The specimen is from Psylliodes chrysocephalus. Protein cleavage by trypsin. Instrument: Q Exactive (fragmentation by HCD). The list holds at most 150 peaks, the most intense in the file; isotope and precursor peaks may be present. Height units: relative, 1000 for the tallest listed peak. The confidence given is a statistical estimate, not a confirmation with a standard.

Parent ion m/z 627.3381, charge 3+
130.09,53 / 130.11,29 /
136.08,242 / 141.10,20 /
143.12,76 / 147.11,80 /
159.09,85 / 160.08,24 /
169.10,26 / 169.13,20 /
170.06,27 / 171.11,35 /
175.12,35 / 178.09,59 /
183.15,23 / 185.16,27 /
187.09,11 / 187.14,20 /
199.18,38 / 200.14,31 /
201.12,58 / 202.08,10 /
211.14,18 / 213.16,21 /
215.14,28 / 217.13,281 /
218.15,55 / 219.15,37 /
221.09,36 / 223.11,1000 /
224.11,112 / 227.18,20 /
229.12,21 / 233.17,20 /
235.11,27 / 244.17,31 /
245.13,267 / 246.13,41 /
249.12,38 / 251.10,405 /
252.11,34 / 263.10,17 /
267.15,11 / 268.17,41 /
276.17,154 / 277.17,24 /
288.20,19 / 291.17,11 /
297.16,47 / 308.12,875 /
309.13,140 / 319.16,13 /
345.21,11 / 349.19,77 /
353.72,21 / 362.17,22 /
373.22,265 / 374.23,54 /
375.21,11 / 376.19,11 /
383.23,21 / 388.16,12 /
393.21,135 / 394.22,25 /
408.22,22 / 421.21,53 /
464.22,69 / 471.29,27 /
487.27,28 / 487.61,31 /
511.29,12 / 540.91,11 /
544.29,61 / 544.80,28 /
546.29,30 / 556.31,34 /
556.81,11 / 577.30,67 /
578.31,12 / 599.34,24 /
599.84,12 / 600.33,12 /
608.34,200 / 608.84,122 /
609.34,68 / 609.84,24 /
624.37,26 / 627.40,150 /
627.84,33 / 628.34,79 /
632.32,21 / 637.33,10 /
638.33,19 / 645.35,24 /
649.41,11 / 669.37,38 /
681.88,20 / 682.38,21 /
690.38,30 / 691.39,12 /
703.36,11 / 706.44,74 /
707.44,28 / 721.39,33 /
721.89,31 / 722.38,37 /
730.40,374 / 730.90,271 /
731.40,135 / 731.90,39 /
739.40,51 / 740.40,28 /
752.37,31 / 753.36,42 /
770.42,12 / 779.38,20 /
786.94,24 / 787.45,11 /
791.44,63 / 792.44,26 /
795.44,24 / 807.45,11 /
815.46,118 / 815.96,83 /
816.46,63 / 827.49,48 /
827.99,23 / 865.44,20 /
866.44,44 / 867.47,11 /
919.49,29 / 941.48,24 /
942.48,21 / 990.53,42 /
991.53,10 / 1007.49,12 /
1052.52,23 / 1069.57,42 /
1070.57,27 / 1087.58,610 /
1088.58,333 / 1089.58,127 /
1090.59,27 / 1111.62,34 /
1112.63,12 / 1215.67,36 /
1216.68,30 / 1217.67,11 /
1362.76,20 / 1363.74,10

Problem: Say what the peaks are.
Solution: 130.09 is y1-NH3, 136.08 is imm(Y), 141.10 is internal PA-CO, 143.12 is internal GL-CO, 147.11 is y1, 169.10 is internal PA, 171.11 is internal GL, 183.15 is internal LP-CO, 187.14 is internal TL-CO, 199.18 is internal LL-CO, 200.14 is y2-H2O, 201.12 is y2-NH3, 211.14 is internal LP, 215.14 is internal TL, 217.13 is internal PF-CO, 218.15 is y2, 221.09 is internal YG, 223.11 is a2, 224.11 is a2+i, 227.18 is internal LL, 229.12 is internal LD, 245.13 is internal PF, 246.13 is internal PF+i, 251.10 is b2, 252.11 is b2+i, 268.17 is internal GLP, 276.17 is internal FK, 277.17 is internal FK+i, 297.16 is internal PAQ, 308.12 is b3, 309.13 is b3+i, 349.19 is y3, 373.22 is internal PFK, 374.23 is internal PFK+i, 393.21 is a4, 394.22 is a4+i, 421.21 is b4, 464.22 is y4, 511.29 is internal PAQTL, 544.29 is y10^2, 544.80 is y10^2+i, 577.30 is y5, 599.34 is y11-H2O^2, 599.84 is y11-H2O^2+i, 600.33 is y11-H2O^2+2i, 608.34 is y11^2, 608.84 is y11^2+i, 624.37 is internal PAQTLL, 669.37 is internal PFKPAQ, 681.88 is y12^2, 682.38 is y12^2+i, 690.38 is y6, 691.39 is y6+i, 721.39 is y13-H2O^2, 721.89 is y13-H2O^2+i, 730.40 is y13^2, 730.90 is y13^2+i, 731.40 is y13^2+2i, 731.90 is y13^2+3i, 786.94 is y14^2, 787.45 is y14^2+i, 791.44 is y7, 792.44 is y7+i, 815.46 is y15^2, 815.96 is y15^2+i, 816.46 is y15^2+2i, 919.49 is y8, 990.53 is y9, 991.53 is y9+i, 1069.57 is y10-H2O, 1070.57 is y10-H2O+i, 1087.58 is y10, 1088.58 is y10+i, 1089.58 is y10+2i, 1090.59 is y10+3i, 1215.67 is y11, 1216.68 is y11+i, 1362.76 is y12

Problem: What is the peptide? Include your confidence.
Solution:
#1 SYGLPFKPAQTLLDMAK: 0.99

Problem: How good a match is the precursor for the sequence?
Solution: The mass error is +0.6 ppm, as the calculated m/z is 627.3377.

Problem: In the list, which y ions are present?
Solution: y1, y2, y3, y4, y5, y6, y7, y8, y9, y10, y11, y12, y13, y14 and y15.

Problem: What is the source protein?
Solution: Trifunctional enzyme subunit alpha, mitochondrial (PSYICH_LOCUS4018, A0A9P0CMP8), residues 733 to 749.